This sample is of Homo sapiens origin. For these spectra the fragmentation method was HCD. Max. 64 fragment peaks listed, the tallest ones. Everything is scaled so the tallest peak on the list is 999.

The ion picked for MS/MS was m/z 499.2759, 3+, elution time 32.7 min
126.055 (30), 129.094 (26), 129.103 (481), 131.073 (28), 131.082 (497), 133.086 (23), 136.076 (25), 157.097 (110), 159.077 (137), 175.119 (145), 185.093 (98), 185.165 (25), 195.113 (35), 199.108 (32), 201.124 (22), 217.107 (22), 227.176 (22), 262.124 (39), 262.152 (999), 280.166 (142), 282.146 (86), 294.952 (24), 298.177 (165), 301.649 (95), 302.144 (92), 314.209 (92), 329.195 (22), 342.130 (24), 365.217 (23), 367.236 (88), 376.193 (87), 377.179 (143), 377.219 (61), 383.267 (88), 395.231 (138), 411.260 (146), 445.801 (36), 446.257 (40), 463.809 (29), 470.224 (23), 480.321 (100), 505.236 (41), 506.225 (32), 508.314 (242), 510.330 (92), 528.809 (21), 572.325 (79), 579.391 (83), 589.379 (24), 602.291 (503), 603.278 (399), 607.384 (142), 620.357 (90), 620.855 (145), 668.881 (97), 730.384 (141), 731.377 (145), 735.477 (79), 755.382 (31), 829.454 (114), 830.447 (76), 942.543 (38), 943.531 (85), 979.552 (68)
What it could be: {"SAPPSILVKPEN(+0.98)SR": "very strong, 99%"}
Modifications: deamidation on N12 | Chemical formula: C65H110N18O22 | Theoretical neutral mass: 1494.8042 Da | Precursor error: +1.1 ppm | Measured neutral mass: 1494.806 Da | Residues the ladder does not order: S1-A2
Peaks accounted for: [(131.082, "a2"), (157.097, "PS-CO internal"), (159.077, "b2"), (175.119, "y1"), (185.093, "PS internal"), (195.113, "PP internal"), (201.124, "SI internal"), (227.176, "IL internal"), (262.152, "y2"), (280.166, "PSI-H2O internal"), (282.146, "PPS internal"), (298.177, "PSI internal"), (302.144, "y5^2"), (314.209, "SIL internal"), (342.130, "PEN(+0.98) internal"), (377.179, "y3"), (395.231, "PPSI internal"), (411.260, "PSIL internal"), (506.225, "y4"), (508.314, "PPSIL internal"), (510.330, "PSILV internal"), (528.809, "y9^2"), (572.325, "y10^2"), (603.278, "y5"), (607.384, "PPSILV internal"), (620.855, "y11^2"), (731.377, "y6"), (830.447, "y7"), (943.531, "y8")]